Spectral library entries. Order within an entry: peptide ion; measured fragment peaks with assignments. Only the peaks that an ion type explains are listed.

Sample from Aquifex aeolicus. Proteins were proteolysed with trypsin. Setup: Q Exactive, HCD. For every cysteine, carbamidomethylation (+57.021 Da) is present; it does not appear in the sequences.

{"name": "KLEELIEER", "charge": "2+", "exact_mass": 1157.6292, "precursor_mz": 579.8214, "mass_to_charge": [175.12, 304.16, 570.81, 788.41, 917.45, 1030.54], "abundance": [33, 18, 24, 19, 100, 51], "ann": ["y1", "y2", "precursor-H2O(2+)", "y6", "y7", "y8"]}
Confidence in the match: 99%

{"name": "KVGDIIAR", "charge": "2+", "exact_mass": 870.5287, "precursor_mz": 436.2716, "mass_to_charge": [158.09, 175.12, 200.18, 210.16, 211.14, 228.17, 229.13, 246.16, 286.14, 342.21, 359.24, 383.19, 385.21, 399.22, 400.22, 427.27, 427.76, 472.32, 513.30, 587.35, 644.37, 726.42, 743.44], "abundance": [1, 9, 3, 4, 3, 5, 2, 3, 3, 2, 4, 1, 1, 2, 3, 1, 12, 24, 1, 5, 100, 1, 67], "ann": ["y1-NH3", "y1", "a2", "b2-H2O", "b2-NH3", "b2", "y2-NH3", "y2", "int. GDI", "y3-NH3", "y3", "b4-NH3", "int. VGDI", "int. GDII", "b4", "precursor-H2O(2+)", "precursor-NH3(2+)", "y4", "b5", "y5", "y6", "y7-NH3", "y7"]}
Confidence in the match: 99%